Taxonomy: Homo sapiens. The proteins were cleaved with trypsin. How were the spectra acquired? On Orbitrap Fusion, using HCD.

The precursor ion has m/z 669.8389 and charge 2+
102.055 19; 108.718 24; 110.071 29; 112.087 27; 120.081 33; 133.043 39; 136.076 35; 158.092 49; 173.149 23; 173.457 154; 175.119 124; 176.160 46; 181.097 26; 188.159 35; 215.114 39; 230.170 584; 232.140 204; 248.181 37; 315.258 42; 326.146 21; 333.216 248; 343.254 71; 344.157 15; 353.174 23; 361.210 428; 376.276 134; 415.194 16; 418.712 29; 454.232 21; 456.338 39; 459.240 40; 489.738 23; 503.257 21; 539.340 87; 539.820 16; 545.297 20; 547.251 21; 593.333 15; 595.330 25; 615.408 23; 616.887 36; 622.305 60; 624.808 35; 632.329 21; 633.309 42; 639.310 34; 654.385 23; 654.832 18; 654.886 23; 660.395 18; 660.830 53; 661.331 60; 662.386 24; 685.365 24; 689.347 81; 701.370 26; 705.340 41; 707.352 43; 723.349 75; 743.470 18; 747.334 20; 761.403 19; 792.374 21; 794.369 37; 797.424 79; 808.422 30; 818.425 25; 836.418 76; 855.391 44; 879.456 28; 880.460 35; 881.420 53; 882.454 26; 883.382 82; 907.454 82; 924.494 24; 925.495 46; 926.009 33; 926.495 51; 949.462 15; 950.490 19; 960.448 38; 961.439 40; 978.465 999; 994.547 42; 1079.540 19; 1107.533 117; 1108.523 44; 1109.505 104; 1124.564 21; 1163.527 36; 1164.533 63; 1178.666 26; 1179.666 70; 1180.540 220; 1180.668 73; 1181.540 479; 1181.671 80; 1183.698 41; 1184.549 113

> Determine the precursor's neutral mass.
Evaluating 2 × (m/z − 1.00728) gives 1337.663 Da.

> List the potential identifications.
[TMT6plex]-MPSSGFAAEGR
Probability correct: 0.99
Alternative assignments: n/a

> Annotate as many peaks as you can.
- y10, 978.47
- cleaved tag, 230.17
- b1, 361.21
- a1, 333.22
- y2, 232.14
- y1, 175.12
- b9, 1107.53
- b7, 907.45
- b5, 689.35
- b6, 836.42
- precursor-NH3 2+, 661.33
- precursor-H2O 2+, 660.83
- y9, 881.42
- y1-NH3, 158.09
- y7, 707.35
- y10-NH3, 961.44
- y2-NH3, 215.11
- y10-H2O, 960.45
- Imm-F, 120.08
- a6, 808.42
- a7, 879.46
- Imm-R-NH3, 112.09
- y10 2+, 489.74
- y5, 503.26
- internal PSSGFA, 547.25
- b4, 632.33
- b3, 545.30
- Imm-E, 102.06
- a9, 1079.54
- y4-NH3, 415.19
- y3-NH3, 344.16

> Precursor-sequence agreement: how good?
Since the calculated m/z is 669.8373, the error works out to +2.4 ppm.

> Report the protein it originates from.
BRISC complex subunit Abraxas 2 (ABRAXAS2, Q15018), residues 283 to 293.

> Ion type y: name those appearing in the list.
y1, y2, y5, y7, y9 and y10.

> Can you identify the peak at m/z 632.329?
The ion b4 accounts for m/z 632.329: the first 4 residues (MPSS), charge 1+.